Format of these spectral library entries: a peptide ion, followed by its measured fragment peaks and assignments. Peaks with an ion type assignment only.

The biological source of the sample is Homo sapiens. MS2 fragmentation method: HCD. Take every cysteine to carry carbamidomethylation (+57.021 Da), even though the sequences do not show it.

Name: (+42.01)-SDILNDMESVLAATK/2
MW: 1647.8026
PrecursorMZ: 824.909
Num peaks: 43
129.102 6 y1-H2O
130.086 5 y1-NH3
147.113 13 y1
199.181 3 internal-IL-CO
201.124 15 internal-DI-CO
213.160 4 internal-VL
227.066 24 b2-H2O
227.175 2 internal-IL
228.134 3 internal-LN
229.117 5 internal-DI
230.077 3 internal-ND
230.150 3 y2-H2O
245.077 10 b2
248.160 19 y2
261.090 2 internal-ME
316.152 2 internal-ESV
319.197 24 y3
330.166 61 a3
340.151 3 b3-H2O
343.162 6 internal-LND
358.161 100 b3
361.119 2 internal-NDM
372.228 2 y4-H2O
376.118 2 internal-DME
390.235 27 y4
471.246 20 b4
490.159 5 internal-NDME
503.319 24 y5
602.388 7 y6
689.419 18 y7
700.314 16 b6
800.450 3 y8-H2O
818.465 16 y8
831.355 4 b7
949.505 19 y9
1046.525 2 y10-H2O
1064.528 23 y10
1160.555 5 y11-H2O
1161.548 10 y11-NH3
1178.573 49 y11
1273.654 3 y12-H2O
1274.631 8 y12-NH3
1291.657 27 y12
Conf.: high, 99%

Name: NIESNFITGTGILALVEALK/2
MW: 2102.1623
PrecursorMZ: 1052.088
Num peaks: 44
120.081 8 imm F
147.112 8 y1
200.139 82 a2
202.081 9 internal-SN
211.107 7 b2-NH3
228.134 63 b2
260.196 9 y2
262.118 10 internal-NF
313.114 17 internal-ESN-H2O
331.124 12 internal-ESN
331.234 15 y3
340.149 8 b3-NH3
349.151 19 internal-SNF
357.176 43 b3
375.202 7 internal-NFI
426.197 7 b4-H2O
442.264 6 y4-H2O
444.212 13 b4
460.277 33 y4
478.193 16 internal-ESNF
540.239 11 b5-H2O
541.232 10 b5-NH3
558.254 9 b5
559.344 28 y5
672.430 22 y6
687.308 12 b6-H2O
688.296 30 b6-NH3
705.318 53 b6
743.465 22 y7
801.381 9 b7-NH3
818.401 10 b7
856.553 26 y8
969.627 7 y9
1026.658 34 y10
1127.706 18 y11
1184.724 60 y12
1267.750 7 y13-H2O
1285.772 100 y13
1398.855 46 y14
1545.916 15 y15
1546.923 16 y15 M+1
1659.956 8 y16
1747.001 8 y17
1748.002 10 y17 M+1
Conf.: high, 99%

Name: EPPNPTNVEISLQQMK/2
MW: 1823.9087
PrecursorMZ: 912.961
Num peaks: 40
129.102 13 y1-H2O
147.112 12 y1
184.108 100 internal-PN-CO
199.107 59 a2
209.092 52 b2-H2O
212.103 94 internal-PN
227.102 14 b2
278.153 25 y2
306.143 13 b3-H2O
309.155 11 internal-PPN
313.150 24 internal-NPT
388.200 14 y3-H2O
389.186 16 y3-NH3
406.212 21 y3
412.220 19 internal-PTNV
420.184 31 b4-H2O
517.241 27 b5-H2O
534.269 33 y4
541.264 21 internal-PTNVE
618.283 16 b6-H2O
647.348 20 y5
654.345 12 internal-PTNVEI
685.859 15 y12-NH3^2
694.365 28 y12^2
694.866 46 y12^2 M+1
734.386 85 y6
799.906 21 y14^2
800.414 27 y14^2 M+1
831.399 38 b8-H2O
847.468 44 y7
848.447 56 y15^2
904.445 21 precursor-NH3^2
976.513 91 y8
1075.570 47 y9
1189.618 41 y10
1290.675 17 y11
1291.673 19 y11 M+1
1387.721 98 y12
1501.765 12 y13
1598.824 38 y14
Conf.: high, 99%